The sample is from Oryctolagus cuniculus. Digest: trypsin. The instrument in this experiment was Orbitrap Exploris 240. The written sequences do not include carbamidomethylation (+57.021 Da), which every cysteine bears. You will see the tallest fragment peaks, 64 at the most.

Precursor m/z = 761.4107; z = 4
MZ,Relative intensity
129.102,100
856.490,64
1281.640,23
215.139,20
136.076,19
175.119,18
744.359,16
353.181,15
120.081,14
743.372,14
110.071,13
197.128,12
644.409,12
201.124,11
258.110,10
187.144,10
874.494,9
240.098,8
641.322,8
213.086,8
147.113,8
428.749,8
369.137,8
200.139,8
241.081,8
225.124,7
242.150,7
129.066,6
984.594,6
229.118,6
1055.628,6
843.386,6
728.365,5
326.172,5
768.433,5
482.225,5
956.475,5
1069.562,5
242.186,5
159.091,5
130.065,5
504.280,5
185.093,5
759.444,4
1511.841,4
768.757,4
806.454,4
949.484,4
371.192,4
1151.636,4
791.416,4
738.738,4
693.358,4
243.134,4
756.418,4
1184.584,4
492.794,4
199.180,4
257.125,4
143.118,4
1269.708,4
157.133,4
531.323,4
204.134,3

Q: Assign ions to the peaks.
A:
* 175.119 = y1
* 531.323 = y5
* 644.409 = y6
* 759.444 = y7
* 856.490 = y8
* 428.749 = y8++
* 984.594 = y9
* 492.794 = y9++
* 1055.628 = y10
* 1269.708 = y12
* 1511.841 = y14
* 756.418 = y14++
* 874.494 = y16++
* 1151.636 = y21++
* 243.134 = b2
* 371.192 = b3
* 225.124 = b2-H2O
* 353.181 = b3-H2O
* 482.225 = b4-H2O
* 215.139 = a2
* 326.172 = internal-PDL
* 110.071 = immonium H

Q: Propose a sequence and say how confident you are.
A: ELQEQLAQQQVHVELDVAKPDLTAALR
Est. probability: 0.99

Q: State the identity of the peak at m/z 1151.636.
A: m/z 1151.636 is due to y21++, that is, the last 21 residues (AQQQVHVELDVAKPDLTAALR), charge 2+.

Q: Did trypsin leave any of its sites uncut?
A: No missed cleavages.

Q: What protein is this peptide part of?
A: Glial fibrillary acidic protein (GFAP, A0A5F9CMJ0), residues 203 to 229.

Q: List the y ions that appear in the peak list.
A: y1, y5, y6, y7, y8, y9, y10, y12, y14, y16 and y21.